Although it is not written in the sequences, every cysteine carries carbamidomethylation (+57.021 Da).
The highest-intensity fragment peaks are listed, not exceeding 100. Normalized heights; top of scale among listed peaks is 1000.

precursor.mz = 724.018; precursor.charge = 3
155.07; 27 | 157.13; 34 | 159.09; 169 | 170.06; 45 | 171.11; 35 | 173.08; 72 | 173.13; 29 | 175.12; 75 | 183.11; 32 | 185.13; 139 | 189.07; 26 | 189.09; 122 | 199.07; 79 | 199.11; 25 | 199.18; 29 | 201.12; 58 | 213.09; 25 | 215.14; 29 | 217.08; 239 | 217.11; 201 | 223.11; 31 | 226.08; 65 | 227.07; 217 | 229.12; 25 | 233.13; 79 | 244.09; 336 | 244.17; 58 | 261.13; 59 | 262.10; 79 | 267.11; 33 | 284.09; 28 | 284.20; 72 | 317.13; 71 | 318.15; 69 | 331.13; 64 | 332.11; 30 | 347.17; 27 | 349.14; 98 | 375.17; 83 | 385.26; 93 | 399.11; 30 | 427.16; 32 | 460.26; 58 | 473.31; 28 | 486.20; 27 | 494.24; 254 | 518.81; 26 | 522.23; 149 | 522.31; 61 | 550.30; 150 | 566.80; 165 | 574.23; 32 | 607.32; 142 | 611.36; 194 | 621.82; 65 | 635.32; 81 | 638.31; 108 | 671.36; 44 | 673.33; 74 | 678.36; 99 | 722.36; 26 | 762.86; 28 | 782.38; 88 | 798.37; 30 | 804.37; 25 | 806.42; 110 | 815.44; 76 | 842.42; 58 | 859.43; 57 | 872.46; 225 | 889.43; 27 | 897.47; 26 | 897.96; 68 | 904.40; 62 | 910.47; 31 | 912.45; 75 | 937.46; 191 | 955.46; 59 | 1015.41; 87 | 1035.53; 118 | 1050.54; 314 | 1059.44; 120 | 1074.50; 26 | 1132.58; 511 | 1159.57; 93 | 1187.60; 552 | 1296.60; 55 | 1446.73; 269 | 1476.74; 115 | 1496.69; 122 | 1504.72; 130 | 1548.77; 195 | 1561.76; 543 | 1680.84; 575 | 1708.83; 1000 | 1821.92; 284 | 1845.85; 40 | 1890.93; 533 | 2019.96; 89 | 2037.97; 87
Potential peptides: {"IAVEHGAQMIHPGYGFLSEN": 0.99}
PTMs: none | Chemical formula: C97H144N26O29S | Share of listed intensity explained: 53% | Bonds covered: 13 of 19 | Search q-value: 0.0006 | Protein match: Pyruvate carboxylase (SMACR_05967, A0A8S8ZUM7) | Location: 92-111 | Measured neutral mass: 2169.032 Da | Order not shown by the fragments: I1-A2, E4-H5, P12-G15, E19-N20
Assignments:
- a2, 157.13
- internal AV, 171.11
- internal LS-28, 173.13
- internal LS-18, 183.11
- b2, 185.13
- internal SE-28, 189.09
- internal SE-18, 199.07
- internal LS, 201.12
- internal SE, 217.08
- internal VE, 229.12
- y2-18, 244.09
- y2, 262.10
- internal EH, 267.11
- b3, 284.20
- internal PGY, 318.15
- y3-18, 331.13
- y3-17, 332.11
- y3, 349.14
- internal PGYG, 375.17
- a5, 522.31
- b5, 550.30
- b6, 607.32
- internal PGYGFL, 635.32
- b7, 678.36
- b8, 806.42
- b9, 937.46
- b10, 1050.54
- b11, 1187.60
- b15, 1561.76
- a16, 1680.84
- b16, 1708.83
- b17, 1821.92
- b18-18, 1890.93
- b19-18, 2019.96

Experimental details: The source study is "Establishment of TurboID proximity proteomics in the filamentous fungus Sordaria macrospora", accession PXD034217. Sample: Sordaria macrospora. Experimental condition: material: mycelium; medium: Sordaria Westergaard's medium with 50 nM biotin and 40 mg/L arginine; time: 4 days growth; treatment: biotin boost 10 µM, 30 min; extract: biotin affinity purification (Strep-Tactin). Proteins were proteolysed with trypsin. Measurements were performed with Q Exactive HF as the instrument. Fragment m/z values are singly charged equivalents where a charge could be assigned, and as recorded otherwise.